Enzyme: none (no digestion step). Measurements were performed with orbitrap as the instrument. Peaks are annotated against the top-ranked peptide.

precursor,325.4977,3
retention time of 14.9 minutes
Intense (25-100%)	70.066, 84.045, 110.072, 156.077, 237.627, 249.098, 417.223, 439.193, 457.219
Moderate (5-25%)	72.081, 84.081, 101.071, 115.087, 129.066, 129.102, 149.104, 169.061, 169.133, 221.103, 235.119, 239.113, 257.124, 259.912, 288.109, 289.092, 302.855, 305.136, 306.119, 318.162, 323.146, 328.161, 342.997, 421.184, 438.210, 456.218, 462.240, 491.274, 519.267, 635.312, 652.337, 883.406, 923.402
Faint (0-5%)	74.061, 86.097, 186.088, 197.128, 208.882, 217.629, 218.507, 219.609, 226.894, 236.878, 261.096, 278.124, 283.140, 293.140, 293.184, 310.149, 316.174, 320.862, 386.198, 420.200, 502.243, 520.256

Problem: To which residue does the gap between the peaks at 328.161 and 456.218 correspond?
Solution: Measured gap 128.057 versus residue mass 128.059: a match to glutamine (Q).

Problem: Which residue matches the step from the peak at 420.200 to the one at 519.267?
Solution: Subtraction gives 99.067, which matches the residue mass of valine (V) (99.068).

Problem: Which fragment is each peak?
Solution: y1 +H at 156.077, y2 +T at 257.124, y2(2+) at 129.066, y3 +A at 328.161, y4 +Q at 456.218, y6 +PV at 652.337, b2 +GQ at 186.088, b3 +H at 323.146, b4 +P at 420.200, b5 +V at 519.267, y2-18 at 239.113, y3-18 at 310.149, y4-18 at 438.210, y4-17 at 439.193, y4-18(2+) at 219.609, y6-17 at 635.312, y6-17(2+) at 318.162, y7-18(2+) at 386.198, b2-17 at 169.061, b3-18 at 305.136, b3-17 at 306.119, b5-17 at 502.243, a5 at 491.274, internal PV-28 at 169.133, internal PV at 197.128, internal HP at 235.119, P immonium at 70.066, V immonium at 72.081, T immonium at 74.061, Q-17 immonium at 84.045, Q immonium at 101.071, H immonium at 110.072

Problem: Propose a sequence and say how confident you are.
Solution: GQHPVQATH 99%

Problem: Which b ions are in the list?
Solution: b2, b3, b4 and b5.

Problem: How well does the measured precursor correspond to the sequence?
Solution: With a calculated m/z of 325.4983, the error comes to -1.7 ppm.